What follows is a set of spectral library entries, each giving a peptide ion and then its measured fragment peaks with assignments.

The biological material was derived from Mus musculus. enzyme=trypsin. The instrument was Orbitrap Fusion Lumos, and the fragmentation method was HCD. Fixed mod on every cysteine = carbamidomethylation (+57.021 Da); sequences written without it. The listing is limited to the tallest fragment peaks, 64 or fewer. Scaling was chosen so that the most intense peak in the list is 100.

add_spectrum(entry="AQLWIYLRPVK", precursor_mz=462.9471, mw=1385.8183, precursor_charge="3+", peaks=[(129.10,5,"y1-H2O"),(130.06,4),(130.09,5,"y1-NH3"),(132.08,5),(136.08,7,"Y immonium"),(141.10,19),(147.11,6,"y1"),(155.08,3),(159.09,22,"W immonium"),(166.05,11),(170.06,3),(172.11,2,"a2"),(175.09,3),(183.08,26,"b2-NH3"),(187.09,10),(197.13,4,"int(PV)"),(200.10,43,"b2"),(200.14,3),(214.15,3),(215.14,3),(227.15,2),(249.16,4,"int(IY-CO)"),(255.15,6),(272.18,48,"int(LW-CO)"),(272.20,3),(277.15,3,"int(IY)"),(300.17,43,"int(LW)"),(313.19,5,"b3"),(343.23,6,"y3"),(350.14,2),(370.70,4),(371.19,2),(388.25,9,"y6(2+)"),(411.20,7),(413.26,4,"int(LWI)"),(433.26,12),(444.79,11,"y7(2+)"),(451.60,3),(451.93,4),(499.34,8,"y4"),(524.29,3),(529.31,9,"y8-NH3(2+)"),(537.83,16,"y8(2+)"),(546.34,5,"int(IYLR)"),(594.37,12,"y9(2+)"),(595.38,3),(612.31,3),(612.41,24,"y5"),(629.38,3),(647.39,9),(649.88,12,"y10-NH3(2+)"),(711.44,10),(742.46,3),(758.46,4,"y6-NH3"),(760.47,7),(775.48,100,"y6"),(824.52,4),(845.51,3),(871.55,3,"y7-NH3"),(888.37,2),(888.57,80,"y7"),(900.55,3),(928.54,3),(1074.64,9,"y8")])
Estimated confidence: 0.99

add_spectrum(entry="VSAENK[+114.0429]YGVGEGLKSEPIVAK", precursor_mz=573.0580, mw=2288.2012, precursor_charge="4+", peaks=[(159.08,12),(159.11,26,"y3(2+)"),(173.13,16),(187.11,17,"b2"),(200.14,13,"y2-H2O"),(218.15,34,"y2"),(240.13,11,"b3-H2O"),(317.22,17,"y3"),(404.75,13),(418.75,13),(424.23,12),(475.77,12),(488.27,15),(518.32,12),(521.32,13,"y10(2+)"),(527.35,34,"y5"),(532.32,31),(563.82,27),(569.80,46),(581.85,34),(587.65,15),(614.35,45,"y12(2+)"),(621.33,11),(626.34,42),(631.39,22),(635.35,15),(642.32,16),(642.57,12),(644.32,13),(650.35,16),(653.61,13),(653.86,16),(654.12,14),(658.09,20),(658.33,22,"b18(3+)"),(660.61,13),(660.86,20),(663.88,13,"y13(2+)"),(664.38,21,"y13(2+) 13C"),(672.02,13),(682.88,23),(686.35,20),(692.40,100,"y14(2+)"),(692.72,24),(693.39,51),(701.71,20,"y19(3+)"),(702.04,31,"y19(3+) 13C"),(702.37,30),(711.38,12),(716.44,19),(725.05,20),(730.72,57,"y20(3+)"),(743.42,57,"y7"),(773.92,72,"y15(2+)"),(779.40,16),(812.42,12),(830.45,12),(830.96,14),(831.44,11),(871.53,13,"y8"),(895.50,18),(952.02,18,"y17(2+)"),(985.56,13),(1017.04,12)])
Estimated confidence: 0.99